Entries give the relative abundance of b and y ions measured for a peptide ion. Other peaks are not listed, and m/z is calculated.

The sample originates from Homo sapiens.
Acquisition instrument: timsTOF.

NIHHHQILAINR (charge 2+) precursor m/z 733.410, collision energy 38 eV
289.162 26 y2+
365.193 70 b3+
473.283 72 y4+
502.252 51 b4+
586.367 67 y5+
639.311 67 b5+
699.451 52 y6+
767.370 71 b6+
827.510 46 y7+
880.454 36 b7+
964.569 68 y8+
1101.628 100 y9+

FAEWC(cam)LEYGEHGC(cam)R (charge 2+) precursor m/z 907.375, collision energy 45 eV
219.113 100 b2+
348.155 35 b3+
392.171 44 y3+
529.230 60 y4+
534.235 72 b4+
658.273 71 y5+
694.265 45 b5+
715.294 43 y6+
807.349 58 b6+
878.357 52 y7+
1007.400 63 y8+
1120.484 44 y9+
1280.515 24 y10+
1595.637 31 y12+

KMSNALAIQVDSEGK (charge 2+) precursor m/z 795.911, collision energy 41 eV
535.236 54 y5+
634.304 28 y6+
645.339 54 b6+
716.376 100 b7+
829.460 70 b8+
875.447 53 y8+
946.484 75 y9+
1059.568 54 y10+
1130.605 62 y11+
1171.614 81 b11+
1258.646 84 b12+

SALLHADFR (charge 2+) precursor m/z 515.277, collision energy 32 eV
322.187 67 y2+
385.245 20 b4+
437.214 21 y3+
508.251 100 y4+
522.303 35 b5+
645.310 100 y5+
708.367 31 b7+
758.394 54 y6+
871.478 37 y7+

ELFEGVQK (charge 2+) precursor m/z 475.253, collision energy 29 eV
243.134 41 b2+
275.171 50 y2+
390.202 63 b3+
431.261 100 y4+
560.304 55 y5+
675.335 26 b6+
707.372 90 y6+
820.456 5 y7+

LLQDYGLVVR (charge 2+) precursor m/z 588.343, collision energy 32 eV
274.187 28 y2+
373.256 32 y3+
543.361 30 y5+
706.425 100 y6+
821.452 59 y7+
949.510 37 y8+
1062.594 35 y9+

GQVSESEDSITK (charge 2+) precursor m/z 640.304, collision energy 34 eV
248.160 98 y2+
285.156 58 b3+
372.188 37 b4+
448.277 19 y4+
501.230 41 b5+
563.304 78 y5+
692.346 32 y6+
779.378 53 y7+
908.421 31 y8+
995.453 100 y9+
1094.521 19 y10+